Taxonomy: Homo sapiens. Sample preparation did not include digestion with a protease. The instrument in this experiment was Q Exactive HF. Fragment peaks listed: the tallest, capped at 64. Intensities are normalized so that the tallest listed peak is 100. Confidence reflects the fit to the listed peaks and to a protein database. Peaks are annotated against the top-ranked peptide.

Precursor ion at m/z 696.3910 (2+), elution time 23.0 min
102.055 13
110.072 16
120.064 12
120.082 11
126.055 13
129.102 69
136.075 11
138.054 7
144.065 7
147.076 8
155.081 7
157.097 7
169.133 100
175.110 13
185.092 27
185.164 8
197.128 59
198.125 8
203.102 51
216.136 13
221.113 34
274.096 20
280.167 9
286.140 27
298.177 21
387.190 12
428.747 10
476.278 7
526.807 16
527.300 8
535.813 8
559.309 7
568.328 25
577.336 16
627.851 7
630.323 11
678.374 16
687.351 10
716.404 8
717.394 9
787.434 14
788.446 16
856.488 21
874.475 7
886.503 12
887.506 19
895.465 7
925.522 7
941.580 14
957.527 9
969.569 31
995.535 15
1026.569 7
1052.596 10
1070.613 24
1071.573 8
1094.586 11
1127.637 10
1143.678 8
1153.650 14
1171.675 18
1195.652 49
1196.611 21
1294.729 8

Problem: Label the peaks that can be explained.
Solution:
  102.06 y1-18
  120.06 y1
  169.13 a2
  197.13 b2
  203.10 y2-18
  221.11 y2
  280.17 b3-18
  298.18 b3
  428.75 b8^2+
  476.28 b9-18^2+
  526.81 b10-18^2+
  527.30 b10-17^2+
  535.81 b10^2+
  577.34 b11-18^2+
  627.85 b12-18^2+
  856.49 b8
  941.58 a9
  969.57 b9
  995.54 y9
  1052.60 b10-18
  1070.61 b10
  1143.68 a11
  1153.65 b11-18
  1171.68 b11
  1195.65 y11
  1294.73 y12

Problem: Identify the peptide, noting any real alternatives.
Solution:
#1 PVTVTRTTITTTT - secure

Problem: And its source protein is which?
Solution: Myeloid-associated differentiation marker (MYADM, Q96S97), residues 2 to 14.

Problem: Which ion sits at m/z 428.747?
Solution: Ion b8^2+ is the peak at m/z 428.747: the first 8 residues (PVTVTRTT), charge 2+.

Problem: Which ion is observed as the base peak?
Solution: The peak at m/z 169.133 is the ion a2, which here means the first 2 residues (PV), charge 1+, minus CO.

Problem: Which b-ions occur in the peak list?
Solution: b2, b3, b8, b9, b10 and b11.